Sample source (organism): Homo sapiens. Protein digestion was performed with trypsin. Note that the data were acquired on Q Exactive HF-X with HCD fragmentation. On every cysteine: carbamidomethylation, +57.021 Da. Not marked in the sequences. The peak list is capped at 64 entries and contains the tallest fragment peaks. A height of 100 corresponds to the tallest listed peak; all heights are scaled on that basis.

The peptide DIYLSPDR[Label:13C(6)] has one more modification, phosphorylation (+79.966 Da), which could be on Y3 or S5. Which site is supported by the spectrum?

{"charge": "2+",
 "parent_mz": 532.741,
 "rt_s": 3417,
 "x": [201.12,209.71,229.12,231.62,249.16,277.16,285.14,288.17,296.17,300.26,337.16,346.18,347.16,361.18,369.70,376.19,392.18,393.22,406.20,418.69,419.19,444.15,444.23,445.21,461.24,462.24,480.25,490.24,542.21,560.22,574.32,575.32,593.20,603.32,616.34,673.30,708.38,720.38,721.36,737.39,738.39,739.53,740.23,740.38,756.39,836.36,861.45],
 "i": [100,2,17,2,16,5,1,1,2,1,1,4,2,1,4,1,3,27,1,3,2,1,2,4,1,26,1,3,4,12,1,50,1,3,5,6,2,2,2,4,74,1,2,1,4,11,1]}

Agreement with y5^2 at 337.16, y4 at 560.22 and y5 at 673.30 is found for S5 but not for Y3. The site is S5: DIYLS[Phospho]PDR[Label:13C(6)].

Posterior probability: 0.99
What each peak is:
- y2 +DR[Label:13C(6)], 296.17
- y3 +P, 393.22
- y4 +S[Phospho], 560.22
- y5 +L, 673.30
- y5^2, 337.16
- y6 +Y, 836.36
- y6^2, 418.69
- b2 +DI, 229.12
- y3-NH3, 376.19
- y4-H3PO4, 462.24
- y4-H2O, 542.21
- y4-H3PO4^2, 231.62
- y5-H3PO4, 575.32
- y5-H3PO4^2, 288.17
- y6-H3PO4, 738.39
- y6-H3PO4^2, 369.70
- a2, 201.12
- int. IY-CO, 249.16
- int. IY, 277.16
- int. YLS[Phospho], 444.15